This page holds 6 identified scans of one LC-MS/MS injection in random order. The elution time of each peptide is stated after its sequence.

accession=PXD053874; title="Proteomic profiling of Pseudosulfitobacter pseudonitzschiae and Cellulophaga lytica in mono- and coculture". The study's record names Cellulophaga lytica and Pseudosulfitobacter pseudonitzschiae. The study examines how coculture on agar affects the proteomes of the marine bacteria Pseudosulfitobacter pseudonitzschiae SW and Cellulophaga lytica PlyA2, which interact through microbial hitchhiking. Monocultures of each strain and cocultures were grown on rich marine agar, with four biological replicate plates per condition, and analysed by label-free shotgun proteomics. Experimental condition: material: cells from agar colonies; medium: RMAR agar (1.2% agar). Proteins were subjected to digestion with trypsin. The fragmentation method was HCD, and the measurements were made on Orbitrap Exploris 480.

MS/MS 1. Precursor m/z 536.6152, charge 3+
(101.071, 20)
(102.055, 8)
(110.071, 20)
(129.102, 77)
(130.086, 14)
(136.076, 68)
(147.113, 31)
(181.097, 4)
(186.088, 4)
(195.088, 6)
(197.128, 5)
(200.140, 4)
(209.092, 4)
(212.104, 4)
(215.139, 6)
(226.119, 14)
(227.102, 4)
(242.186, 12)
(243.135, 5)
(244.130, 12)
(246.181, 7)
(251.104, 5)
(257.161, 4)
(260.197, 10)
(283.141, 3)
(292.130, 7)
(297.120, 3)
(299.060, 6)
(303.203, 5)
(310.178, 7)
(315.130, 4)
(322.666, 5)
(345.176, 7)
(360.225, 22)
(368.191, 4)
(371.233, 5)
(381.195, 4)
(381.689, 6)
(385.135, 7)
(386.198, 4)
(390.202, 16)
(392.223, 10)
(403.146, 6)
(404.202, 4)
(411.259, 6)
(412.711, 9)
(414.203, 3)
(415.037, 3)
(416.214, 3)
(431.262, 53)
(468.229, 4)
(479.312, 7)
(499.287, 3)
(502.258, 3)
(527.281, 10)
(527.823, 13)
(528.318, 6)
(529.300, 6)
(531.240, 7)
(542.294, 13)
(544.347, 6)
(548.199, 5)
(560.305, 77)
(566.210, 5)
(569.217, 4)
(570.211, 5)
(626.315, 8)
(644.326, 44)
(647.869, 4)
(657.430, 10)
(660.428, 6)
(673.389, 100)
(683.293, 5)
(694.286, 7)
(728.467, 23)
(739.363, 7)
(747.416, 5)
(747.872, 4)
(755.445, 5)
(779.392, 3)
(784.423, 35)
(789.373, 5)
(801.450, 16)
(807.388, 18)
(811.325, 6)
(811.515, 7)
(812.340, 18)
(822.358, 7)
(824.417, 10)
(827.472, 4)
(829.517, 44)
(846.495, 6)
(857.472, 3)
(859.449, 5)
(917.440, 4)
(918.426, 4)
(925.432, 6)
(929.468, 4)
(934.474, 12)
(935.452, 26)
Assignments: 101.071 = immonium Q; 102.055 = immonium E; 129.102 = y1-H2O; 130.086 = y1-NH3; 136.076 = immonium Y; 147.113 = y1; 186.088 = int. AGG; 215.139 = int. LE-CO; 242.186 = b2; 243.135 = int. LE; 246.181 = y2; 292.130 = int. YQ; 303.203 = y3; 315.130 = int. EAGG; 322.666 = b6²⁺; 360.225 = y4; 371.233 = b3; 392.223 = y8-H2O²⁺; 403.146 = int. EGTD; 404.202 = b7²⁺; 431.262 = y5; 468.229 = b8²⁺; 529.300 = b5; 542.294 = y6-H2O; 560.305 = y6; 626.315 = b6-H2O; 644.326 = b6; 673.389 = y7; 739.363 = y14-NH3²⁺; 747.872 = y14²⁺; 779.392 = a7; 784.423 = y8-NH3; 789.373 = b7-H2O; 801.450 = y8; 807.388 = b7; 917.440 = b8-H2O; 918.426 = b8-NH3; 935.452 = b8
Putative peptide: LKEGTDYQLEAGGVK
Reliability: 99%
Another precursor seems to contribute: DKTALINAVK (2+), giving 244.130 = b2; 345.176 = b3; 416.214 = b4; 544.347 = y5; 657.430 = y6; 728.467 = y7; 829.517 = y8
Eluted at 18.3 min

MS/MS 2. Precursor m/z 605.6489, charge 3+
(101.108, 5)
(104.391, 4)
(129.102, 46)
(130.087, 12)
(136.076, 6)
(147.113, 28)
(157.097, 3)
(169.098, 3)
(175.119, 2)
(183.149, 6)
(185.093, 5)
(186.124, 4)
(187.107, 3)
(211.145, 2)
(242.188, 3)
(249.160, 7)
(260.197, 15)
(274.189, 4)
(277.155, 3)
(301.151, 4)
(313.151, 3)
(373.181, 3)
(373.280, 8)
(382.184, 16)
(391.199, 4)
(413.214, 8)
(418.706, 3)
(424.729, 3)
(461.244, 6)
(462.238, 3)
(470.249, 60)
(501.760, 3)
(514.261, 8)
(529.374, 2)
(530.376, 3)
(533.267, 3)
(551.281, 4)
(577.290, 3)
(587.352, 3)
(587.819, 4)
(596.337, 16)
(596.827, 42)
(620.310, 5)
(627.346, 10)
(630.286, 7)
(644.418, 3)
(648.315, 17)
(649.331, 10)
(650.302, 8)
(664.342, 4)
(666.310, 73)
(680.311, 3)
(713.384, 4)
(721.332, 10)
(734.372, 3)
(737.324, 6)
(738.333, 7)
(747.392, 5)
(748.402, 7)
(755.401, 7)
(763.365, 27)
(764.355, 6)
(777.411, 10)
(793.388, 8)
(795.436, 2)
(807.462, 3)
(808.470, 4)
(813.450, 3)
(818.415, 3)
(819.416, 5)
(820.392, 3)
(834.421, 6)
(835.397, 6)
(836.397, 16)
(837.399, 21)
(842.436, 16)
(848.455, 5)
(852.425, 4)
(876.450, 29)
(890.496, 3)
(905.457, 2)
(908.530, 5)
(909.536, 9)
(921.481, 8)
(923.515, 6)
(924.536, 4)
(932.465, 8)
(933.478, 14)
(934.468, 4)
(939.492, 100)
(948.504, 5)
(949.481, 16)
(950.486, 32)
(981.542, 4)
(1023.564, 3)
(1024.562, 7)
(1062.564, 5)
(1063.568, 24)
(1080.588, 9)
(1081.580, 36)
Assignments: 101.108 = a1; 129.102 = y1-H2O; 130.087 = y1-NH3; 136.076 = immonium Y; 147.113 = y1; 157.097 = int. PS-CO; 183.149 = int. PI-CO; 185.093 = int. PS; 211.145 = int. PI; 313.151 = int. PSQ; 373.181 = b7-H2O²⁺; 382.184 = b7²⁺; 413.214 = y3; 461.244 = y8-H2O²⁺; 470.249 = y8²⁺; 514.261 = y4; 533.267 = b5-H2O; 551.281 = b5; 627.346 = y5; 664.342 = int. PSQLTH; 666.310 = b6; 755.401 = y6; 763.365 = b7; 842.436 = y7; 848.455 = a8; 876.450 = b8; 921.481 = y8-H2O; 939.492 = y8
Putative peptide: KAYTSDPIPSQLTHEK
Reliability: 99%
Another precursor seems to contribute: KGDTYNGVLLK (2+), giving 186.124 = b2; 260.197 = y2; 301.151 = b3; 373.280 = y3; 529.374 = y5; 835.397 = b8
Eluted at 19.0 min

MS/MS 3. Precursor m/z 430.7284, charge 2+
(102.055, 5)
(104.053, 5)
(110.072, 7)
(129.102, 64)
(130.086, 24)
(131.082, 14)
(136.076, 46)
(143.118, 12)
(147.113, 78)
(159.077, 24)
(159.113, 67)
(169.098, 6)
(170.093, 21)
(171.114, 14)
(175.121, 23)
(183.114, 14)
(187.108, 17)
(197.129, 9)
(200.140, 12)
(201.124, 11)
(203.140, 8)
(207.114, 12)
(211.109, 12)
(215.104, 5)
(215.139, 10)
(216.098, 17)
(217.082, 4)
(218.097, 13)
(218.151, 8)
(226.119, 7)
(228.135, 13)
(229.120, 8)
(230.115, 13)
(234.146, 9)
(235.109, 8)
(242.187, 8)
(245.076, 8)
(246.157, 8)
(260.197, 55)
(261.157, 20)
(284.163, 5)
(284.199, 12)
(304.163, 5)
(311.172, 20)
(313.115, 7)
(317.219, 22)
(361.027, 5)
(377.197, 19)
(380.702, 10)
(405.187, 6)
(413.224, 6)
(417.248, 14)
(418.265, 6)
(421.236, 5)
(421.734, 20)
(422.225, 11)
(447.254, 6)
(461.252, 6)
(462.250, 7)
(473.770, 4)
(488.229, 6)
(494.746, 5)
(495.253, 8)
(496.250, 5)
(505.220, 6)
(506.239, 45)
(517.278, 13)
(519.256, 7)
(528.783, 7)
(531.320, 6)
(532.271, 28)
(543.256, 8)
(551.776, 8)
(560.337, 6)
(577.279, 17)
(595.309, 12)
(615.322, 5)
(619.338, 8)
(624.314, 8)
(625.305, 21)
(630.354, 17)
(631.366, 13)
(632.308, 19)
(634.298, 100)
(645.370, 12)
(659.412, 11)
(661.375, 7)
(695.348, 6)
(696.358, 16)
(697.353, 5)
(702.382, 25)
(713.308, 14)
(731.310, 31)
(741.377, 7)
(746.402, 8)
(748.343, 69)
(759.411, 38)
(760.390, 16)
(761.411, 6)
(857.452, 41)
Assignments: 129.102 = y1-H2O; 130.086 = y1-NH3; 131.082 = a2; 147.113 = y1; 159.077 = b2; 216.098 = b3; 261.157 = y2; 311.172 = b4-H2O; 417.248 = y4; 532.271 = y5; 645.370 = y6; 702.382 = y7; 741.377 = y8-H2O; 759.411 = y8
Putative peptide: TGGLDGVNK
Reliability: 99%
Another precursor seems to contribute: LNGAEMAR (2+), giving 175.121 = y1; 228.135 = b2; 246.157 = y2; 377.197 = y3; 506.239 = y4; 577.279 = y5; 634.298 = y6; 748.343 = y7
Eluted at 11.0 min

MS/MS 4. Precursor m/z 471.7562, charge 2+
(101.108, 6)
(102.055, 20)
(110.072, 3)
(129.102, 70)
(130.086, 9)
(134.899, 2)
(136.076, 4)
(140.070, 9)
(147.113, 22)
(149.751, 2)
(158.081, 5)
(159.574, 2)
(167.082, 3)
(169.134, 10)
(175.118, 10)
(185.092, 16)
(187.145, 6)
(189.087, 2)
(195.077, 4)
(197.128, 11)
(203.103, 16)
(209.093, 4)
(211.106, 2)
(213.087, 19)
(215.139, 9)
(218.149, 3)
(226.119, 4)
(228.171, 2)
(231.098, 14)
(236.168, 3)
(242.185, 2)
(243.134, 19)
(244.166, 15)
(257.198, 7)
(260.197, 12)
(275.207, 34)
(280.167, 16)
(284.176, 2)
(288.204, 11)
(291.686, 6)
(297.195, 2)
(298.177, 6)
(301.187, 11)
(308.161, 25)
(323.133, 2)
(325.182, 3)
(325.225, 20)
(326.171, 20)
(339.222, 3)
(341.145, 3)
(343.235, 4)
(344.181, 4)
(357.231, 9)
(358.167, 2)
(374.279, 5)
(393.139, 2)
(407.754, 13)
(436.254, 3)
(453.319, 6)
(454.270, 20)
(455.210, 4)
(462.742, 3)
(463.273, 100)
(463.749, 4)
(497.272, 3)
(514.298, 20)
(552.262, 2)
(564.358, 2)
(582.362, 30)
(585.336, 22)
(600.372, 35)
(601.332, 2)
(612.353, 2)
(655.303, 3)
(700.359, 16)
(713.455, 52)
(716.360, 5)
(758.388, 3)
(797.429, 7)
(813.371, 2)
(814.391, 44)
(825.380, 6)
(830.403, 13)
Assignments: 101.108 = a1; 102.055 = immonium E; 175.118 = y1; 226.119 = b2-NH3; 288.204 = y2; 341.145 = b3-NH3; 358.167 = b3; 462.742 = prec-H2O²⁺; 497.272 = y4-NH3; 514.298 = y4; 585.336 = y5; 655.303 = b6; 700.359 = y6; 814.391 = y7
Putative peptide: KNDAPELR
Reliability: 99%
Eluted at 8.9 min

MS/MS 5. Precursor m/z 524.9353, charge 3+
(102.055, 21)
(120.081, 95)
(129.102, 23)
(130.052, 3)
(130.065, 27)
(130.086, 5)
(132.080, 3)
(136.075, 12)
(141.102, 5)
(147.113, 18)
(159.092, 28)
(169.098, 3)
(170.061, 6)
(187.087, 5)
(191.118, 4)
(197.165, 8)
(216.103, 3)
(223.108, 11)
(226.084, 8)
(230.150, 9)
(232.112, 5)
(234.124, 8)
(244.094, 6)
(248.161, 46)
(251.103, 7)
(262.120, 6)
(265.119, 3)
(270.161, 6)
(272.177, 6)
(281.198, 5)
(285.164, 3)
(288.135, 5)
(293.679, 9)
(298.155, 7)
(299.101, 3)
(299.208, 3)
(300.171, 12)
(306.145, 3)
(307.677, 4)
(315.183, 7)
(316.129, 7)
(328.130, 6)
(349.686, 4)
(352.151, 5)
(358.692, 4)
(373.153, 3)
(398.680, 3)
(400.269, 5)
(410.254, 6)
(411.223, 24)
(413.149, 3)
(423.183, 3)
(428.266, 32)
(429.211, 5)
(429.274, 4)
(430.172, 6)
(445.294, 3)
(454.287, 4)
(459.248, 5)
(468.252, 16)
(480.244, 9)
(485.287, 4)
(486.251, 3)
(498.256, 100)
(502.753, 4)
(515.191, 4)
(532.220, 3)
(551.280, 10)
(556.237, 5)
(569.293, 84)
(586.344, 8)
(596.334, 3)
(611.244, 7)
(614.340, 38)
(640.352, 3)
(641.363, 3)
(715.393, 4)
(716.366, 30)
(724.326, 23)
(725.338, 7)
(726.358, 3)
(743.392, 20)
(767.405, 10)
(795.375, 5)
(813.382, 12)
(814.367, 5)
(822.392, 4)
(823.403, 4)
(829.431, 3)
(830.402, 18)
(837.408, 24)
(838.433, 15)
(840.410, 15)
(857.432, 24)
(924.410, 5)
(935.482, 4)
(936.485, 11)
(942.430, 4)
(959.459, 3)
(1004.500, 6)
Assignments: 102.055 = immonium E; 120.081 = immonium F; 129.102 = y1-H2O; 130.086 = y1-NH3; 136.075 = immonium Y; 147.113 = y1; 159.092 = immonium W; 223.108 = int. SY-CO; 226.084 = int. EN-H2O; 230.150 = y2-H2O; 234.124 = int. NF-CO; 244.094 = int. EN; 248.161 = y2; 251.103 = int. SY; 262.120 = int. NF; 265.119 = int. YT; 272.177 = int. WL-CO; 288.135 = int. WE-CO; 298.155 = b2-NH3; 300.171 = int. WL; 306.145 = int. FAS; 307.677 = b4²⁺; 315.183 = b2; 316.129 = int. WE; 352.151 = int. SYT; 400.269 = a3; 410.254 = b3-H2O; 411.223 = y3; 428.266 = b3; 429.211 = int. LWE; 430.172 = int. WEN; 480.244 = y4-H2O; 486.251 = int. WLW; 498.256 = y4; 502.753 = b7²⁺; 551.280 = y5-H2O; 569.293 = y5; 596.334 = b4-H2O; 614.340 = b4; 715.393 = a5; 716.366 = y6; 726.358 = b5-NH3; 743.392 = b5; 813.382 = y7-NH3; 829.431 = a6; 830.402 = y7; 840.410 = b6-NH3; 857.432 = b6; 942.430 = y8-NH3; 1004.500 = b7
Putative peptide: KWLWENFASYTK
Reliability: 99%
Eluted at 38.6 min

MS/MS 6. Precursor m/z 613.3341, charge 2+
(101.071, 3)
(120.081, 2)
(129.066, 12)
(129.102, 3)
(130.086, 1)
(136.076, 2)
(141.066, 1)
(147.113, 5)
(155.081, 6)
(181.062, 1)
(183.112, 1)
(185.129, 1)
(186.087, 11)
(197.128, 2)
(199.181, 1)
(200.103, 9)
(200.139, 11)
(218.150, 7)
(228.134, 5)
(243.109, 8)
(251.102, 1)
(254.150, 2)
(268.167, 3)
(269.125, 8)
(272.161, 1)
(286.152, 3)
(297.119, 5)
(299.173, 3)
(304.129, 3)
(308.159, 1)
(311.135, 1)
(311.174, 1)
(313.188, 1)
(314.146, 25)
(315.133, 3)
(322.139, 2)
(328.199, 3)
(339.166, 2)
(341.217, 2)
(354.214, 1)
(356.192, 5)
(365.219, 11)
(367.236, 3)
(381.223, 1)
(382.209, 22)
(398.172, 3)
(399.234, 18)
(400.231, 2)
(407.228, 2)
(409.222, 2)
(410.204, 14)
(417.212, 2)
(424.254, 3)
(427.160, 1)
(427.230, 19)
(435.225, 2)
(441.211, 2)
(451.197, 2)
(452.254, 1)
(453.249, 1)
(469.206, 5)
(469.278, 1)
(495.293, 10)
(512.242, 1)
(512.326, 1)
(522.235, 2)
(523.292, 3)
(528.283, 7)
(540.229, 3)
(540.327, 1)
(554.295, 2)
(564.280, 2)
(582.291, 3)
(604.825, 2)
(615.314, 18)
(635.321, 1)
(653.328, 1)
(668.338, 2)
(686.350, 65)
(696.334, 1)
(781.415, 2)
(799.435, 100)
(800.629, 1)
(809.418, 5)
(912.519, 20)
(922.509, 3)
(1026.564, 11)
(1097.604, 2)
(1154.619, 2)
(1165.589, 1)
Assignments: 101.071 = a2; 120.081 = immonium F; 129.066 = b2; 129.102 = y1-H2O; 130.086 = y1-NH3; 136.076 = immonium Y; 147.113 = y1; 185.129 = int. IA; 186.087 = int. AN; 200.103 = b3; 200.139 = y2-H2O; 218.150 = y2; 228.134 = int. NI; 243.109 = int. GAN; 251.102 = int. SY; 254.150 = int. IAS-H2O; 272.161 = int. IAS; 286.152 = a4; 297.119 = b4-NH3; 299.173 = int. ANI; 304.129 = int. ASY-H2O; 314.146 = b4; 322.139 = int. ASY; 341.217 = int. NII; 356.192 = int. GANI; 365.219 = y3; 398.172 = int. SYF; 399.234 = a5; 409.222 = b5-H2O; 410.204 = b5-NH3; 427.230 = b5; 435.225 = int. IASY; 469.206 = int. ASYF; 523.292 = b6-NH3; 528.283 = y4; 604.825 = prec-NH3²⁺; 615.314 = y5; 668.338 = y6-H2O; 686.350 = y6; 799.435 = y7; 912.519 = y8; 1026.564 = y9; 1097.604 = y10; 1154.619 = y11
Putative peptide: AGANIIASYFAK
Reliability: 99%
Eluted at 36.3 min